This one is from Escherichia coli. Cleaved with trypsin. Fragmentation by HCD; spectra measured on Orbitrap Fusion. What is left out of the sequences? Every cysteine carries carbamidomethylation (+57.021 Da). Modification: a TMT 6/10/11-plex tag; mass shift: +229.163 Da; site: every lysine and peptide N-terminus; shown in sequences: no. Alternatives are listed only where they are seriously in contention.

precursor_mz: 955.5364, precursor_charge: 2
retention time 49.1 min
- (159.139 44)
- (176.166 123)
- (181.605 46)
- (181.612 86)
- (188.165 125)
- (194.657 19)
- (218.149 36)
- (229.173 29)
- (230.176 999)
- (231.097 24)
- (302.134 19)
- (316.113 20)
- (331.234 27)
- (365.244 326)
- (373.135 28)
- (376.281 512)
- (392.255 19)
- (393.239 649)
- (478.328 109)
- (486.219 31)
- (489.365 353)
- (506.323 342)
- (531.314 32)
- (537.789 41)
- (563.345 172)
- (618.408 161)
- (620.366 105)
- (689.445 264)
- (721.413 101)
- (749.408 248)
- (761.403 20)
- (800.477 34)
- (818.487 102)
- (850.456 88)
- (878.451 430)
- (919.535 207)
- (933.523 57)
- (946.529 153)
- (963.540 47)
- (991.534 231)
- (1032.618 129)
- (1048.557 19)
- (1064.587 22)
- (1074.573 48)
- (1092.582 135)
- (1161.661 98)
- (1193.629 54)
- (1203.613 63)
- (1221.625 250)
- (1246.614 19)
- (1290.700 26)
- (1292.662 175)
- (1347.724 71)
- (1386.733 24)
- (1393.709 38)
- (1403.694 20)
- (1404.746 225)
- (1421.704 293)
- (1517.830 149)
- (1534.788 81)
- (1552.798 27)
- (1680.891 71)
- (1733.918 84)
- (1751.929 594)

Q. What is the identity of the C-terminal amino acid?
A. It is lysine (K).

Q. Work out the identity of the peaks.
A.
231.097: internal-TE
302.134: internal-TEA
316.113: internal-GEE
365.244: a1+
373.135: internal-GGEE
376.281: y1+
393.239: b1+
478.328: a2+
489.365: y2+
506.323: b2+
563.345: b3+
618.408: y3+
620.366: b4+
689.445: y4+
721.413: a5+
749.408: b5+
800.477: y5-H2O+
818.487: y5+
850.456: a6+
878.451: b6+
919.535: y6+
946.529: precursor-H2O++
963.540: a7+
991.534: b7+
1032.618: y7+
1064.587: a8+
1074.573: b8-H2O+
1092.582: b8+
1161.661: y8+
1193.629: a9+
1203.613: b9-H2O+
1221.625: b9+
1290.700: y9+
1292.662: b10+
1347.724: y10+
1386.733: y11-H2O+
1393.709: a11+
1403.694: b11-H2O+
1404.746: y11+
1421.704: b11+
1517.830: y12+
1534.788: b12+

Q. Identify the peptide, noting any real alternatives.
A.
1. YLGGEELTEAEIK, probability 0.99

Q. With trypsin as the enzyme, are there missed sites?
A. No missed cleavages.

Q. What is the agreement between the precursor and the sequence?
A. Calculated m/z 955.5298 implies an error of +6.9 ppm.

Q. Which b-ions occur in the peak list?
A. b1, b2, b3, b4, b5, b6, b7, b8, b9, b10, b11 and b12.